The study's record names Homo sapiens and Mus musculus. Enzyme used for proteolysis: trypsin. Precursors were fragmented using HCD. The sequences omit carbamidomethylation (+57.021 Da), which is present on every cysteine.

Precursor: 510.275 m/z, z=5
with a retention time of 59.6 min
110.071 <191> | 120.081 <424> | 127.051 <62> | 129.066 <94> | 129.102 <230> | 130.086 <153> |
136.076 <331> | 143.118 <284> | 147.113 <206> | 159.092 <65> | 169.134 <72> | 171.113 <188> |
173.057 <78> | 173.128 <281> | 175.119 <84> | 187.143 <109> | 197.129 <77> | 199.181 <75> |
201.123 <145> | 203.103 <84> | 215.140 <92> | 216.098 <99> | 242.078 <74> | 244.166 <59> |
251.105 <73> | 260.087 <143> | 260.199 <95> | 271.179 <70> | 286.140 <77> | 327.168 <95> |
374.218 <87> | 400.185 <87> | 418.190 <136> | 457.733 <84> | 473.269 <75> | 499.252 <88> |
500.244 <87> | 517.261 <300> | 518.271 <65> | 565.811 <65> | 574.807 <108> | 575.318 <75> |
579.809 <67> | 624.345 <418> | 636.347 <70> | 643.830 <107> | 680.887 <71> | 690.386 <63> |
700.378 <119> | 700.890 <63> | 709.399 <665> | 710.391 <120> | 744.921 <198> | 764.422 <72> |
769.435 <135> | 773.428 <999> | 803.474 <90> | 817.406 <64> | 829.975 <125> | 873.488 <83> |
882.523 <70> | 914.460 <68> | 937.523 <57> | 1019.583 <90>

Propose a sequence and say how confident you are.
TTTNVLGDSLGAGIVEHLSRHELK, secure, 99%

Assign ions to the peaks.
[(110.071, "imm. H"), (129.066, "GA internal"), (129.102, "y1-H2O"), (130.086, "y1-NH3"), (143.118, "LG-CO internal"), (147.113, "y1"), (171.113, "LG internal"), (173.057, "GD internal"), (173.128, "SL-CO internal"), (201.123, "SL internal"), (203.103, "b2"), (216.098, "TN internal"), (242.078, "GDS-H2O internal"), (260.087, "GDS internal"), (260.199, "y2"), (286.140, "b3-H2O"), (400.185, "b4-H2O"), (418.190, "b4"), (473.269, "y12^3"), (499.252, "b5-H2O"), (500.244, "b5-NH3"), (517.261, "b5"), (565.811, "y9-H2O^2"), (574.807, "y9^2"), (624.345, "y10^2"), (680.887, "y11^2"), (700.890, "y12-NH3^2"), (709.399, "y12^2"), (744.921, "y13^2"), (764.422, "y14-H2O^2"), (769.435, "y6"), (773.428, "y14^2"), (829.975, "y15^2"), (873.488, "y16^2"), (882.523, "y7"), (1019.583, "y8")]

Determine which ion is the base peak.
It is y14^2 at m/z 773.428: the last 14 residues (GAGIVEHLSRHELK), charge 2+.

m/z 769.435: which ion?
The ion at m/z 769.435 is y6, corresponding to the last 6 residues (SRHELK), charge 1+.

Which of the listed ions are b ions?
b2, b4 and b5.

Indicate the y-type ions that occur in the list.
y1, y2, y6, y7, y8, y9, y10, y11, y12, y13, y14, y15 and y16.